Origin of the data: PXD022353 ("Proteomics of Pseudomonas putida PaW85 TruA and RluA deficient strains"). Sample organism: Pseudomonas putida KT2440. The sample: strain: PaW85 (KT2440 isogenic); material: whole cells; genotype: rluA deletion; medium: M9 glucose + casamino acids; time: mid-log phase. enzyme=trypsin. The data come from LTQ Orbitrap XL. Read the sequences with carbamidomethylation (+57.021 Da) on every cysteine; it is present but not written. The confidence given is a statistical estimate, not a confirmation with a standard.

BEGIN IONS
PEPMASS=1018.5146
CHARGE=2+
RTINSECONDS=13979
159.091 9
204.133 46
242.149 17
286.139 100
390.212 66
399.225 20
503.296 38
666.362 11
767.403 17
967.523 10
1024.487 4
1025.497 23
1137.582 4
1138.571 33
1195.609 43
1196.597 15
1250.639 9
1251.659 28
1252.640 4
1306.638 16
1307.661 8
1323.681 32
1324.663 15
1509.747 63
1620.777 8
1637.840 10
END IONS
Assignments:
| m/z | ion |
|---|---|
| 159.091 | imm. W |
| 204.133 | y2 |
| 242.149 | internal-LQ |
| 286.139 | b3 |
| 390.212 | y3 |
| 399.225 | b4 |
| 503.296 | y4 |
| 666.362 | y5 |
| 767.403 | y6 |
| 967.523 | y8 |
| 1195.609 | y10 |
| 1306.638 | y11-NH3 |
| 1323.681 | y11 |
| 1509.747 | y12 |
| 1620.777 | y13-NH3 |
Putative peptide: GDLLQWQNNSLTYLWGK - confident, 99%
Mods: none; Elemental formula: C94H138N24O27; Theoretical neutral mass: 2035.0163 Da; Precursor error: -0.8 ppm; Explained intensity: 76%; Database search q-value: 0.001; Protein match: Nucleoside-specific outer membrane channel protein Tsx (PP_4293, Q88F07); Organism: Pseudomonas putida; Neutral mass: 2035.015 Da